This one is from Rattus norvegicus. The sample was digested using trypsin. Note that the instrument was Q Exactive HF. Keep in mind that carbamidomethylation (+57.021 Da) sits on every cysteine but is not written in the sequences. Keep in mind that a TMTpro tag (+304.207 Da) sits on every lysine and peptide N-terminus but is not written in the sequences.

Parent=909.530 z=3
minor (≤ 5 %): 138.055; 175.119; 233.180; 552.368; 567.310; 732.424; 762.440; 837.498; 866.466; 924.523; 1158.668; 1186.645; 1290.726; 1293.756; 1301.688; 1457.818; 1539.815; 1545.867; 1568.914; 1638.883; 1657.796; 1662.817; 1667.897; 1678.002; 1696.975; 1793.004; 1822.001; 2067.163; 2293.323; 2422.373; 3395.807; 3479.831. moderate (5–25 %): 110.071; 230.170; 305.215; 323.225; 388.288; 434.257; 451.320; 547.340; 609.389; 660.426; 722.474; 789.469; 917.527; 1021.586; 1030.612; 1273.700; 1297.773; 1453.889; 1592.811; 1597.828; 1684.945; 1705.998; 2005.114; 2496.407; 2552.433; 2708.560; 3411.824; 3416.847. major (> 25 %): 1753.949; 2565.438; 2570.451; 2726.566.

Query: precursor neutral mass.
Take the m/z, subtract 1.00728, multiply what remains by 3, and you get 2725.568 Da.

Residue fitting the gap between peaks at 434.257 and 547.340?
Gap 113.083: leucine or isoleucine (L/I), residue mass 113.084.

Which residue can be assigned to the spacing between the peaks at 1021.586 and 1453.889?
They sit 432.303 apart, and that matches lysine (K) with a TMTpro tag (residue mass 432.302).

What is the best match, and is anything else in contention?
1. ELIEQLQN[+0.9840]KPSDLGTK, probability 99%

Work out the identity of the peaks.
305.215 = whole tag | 434.257 = b1 | 451.320 = y1 | 547.340 = b2 | 552.368 = y2 | 609.389 = y3 | 660.426 = b3 | 722.474 = y4 | 732.424 = int(N[+0.9840]KPS) | 789.469 = b4 | 837.498 = y5 | 917.527 = b5 | 1021.586 = y7 | 1030.612 = b6 | 1158.668 = b7 | 1273.700 = b8 | 1453.889 = y8 | 1568.914 = y9 | 1678.002 = a9 | 1696.975 = y10 | 1705.998 = b9 | 2005.114 = b12 | 2067.163 = y13 | 2293.323 = y15 | 2726.566 = precursor